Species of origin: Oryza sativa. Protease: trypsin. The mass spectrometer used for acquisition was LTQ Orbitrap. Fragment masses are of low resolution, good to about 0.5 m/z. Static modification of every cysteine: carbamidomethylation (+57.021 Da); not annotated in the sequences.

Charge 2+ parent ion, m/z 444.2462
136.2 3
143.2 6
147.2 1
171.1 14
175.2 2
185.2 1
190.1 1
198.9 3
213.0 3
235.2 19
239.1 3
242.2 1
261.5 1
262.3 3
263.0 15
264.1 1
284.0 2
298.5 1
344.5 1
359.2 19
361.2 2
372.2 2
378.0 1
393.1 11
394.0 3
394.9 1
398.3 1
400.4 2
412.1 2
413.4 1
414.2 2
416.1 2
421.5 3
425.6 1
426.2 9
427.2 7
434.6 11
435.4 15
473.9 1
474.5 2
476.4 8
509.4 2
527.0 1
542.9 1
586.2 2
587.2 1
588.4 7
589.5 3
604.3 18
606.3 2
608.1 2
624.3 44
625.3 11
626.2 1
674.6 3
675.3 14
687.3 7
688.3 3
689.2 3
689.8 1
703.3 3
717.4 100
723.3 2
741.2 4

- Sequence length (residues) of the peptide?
  It contains 8 residues.

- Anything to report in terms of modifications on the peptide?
  Negative.

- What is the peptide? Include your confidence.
  AVLQDVDK - 0.99

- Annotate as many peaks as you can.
  y2 = 262.3, y4 = 476.4, y5 = 604.3, y6 = 717.4, y6^2 = 359.2, b2 = 171.1, b7 = 741.2, b5-H2O = 509.4, a2 = 143.2, parent-H2O^2 = 435.4

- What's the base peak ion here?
  The signal at m/z 717.4 is annotated y6: the last 6 residues (LQDVDK), charge 1+.

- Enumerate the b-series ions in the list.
  b2 and b7.

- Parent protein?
  Glutathione S-transferase (OsJ_32235, Q7G7G1), residues 210 to 217.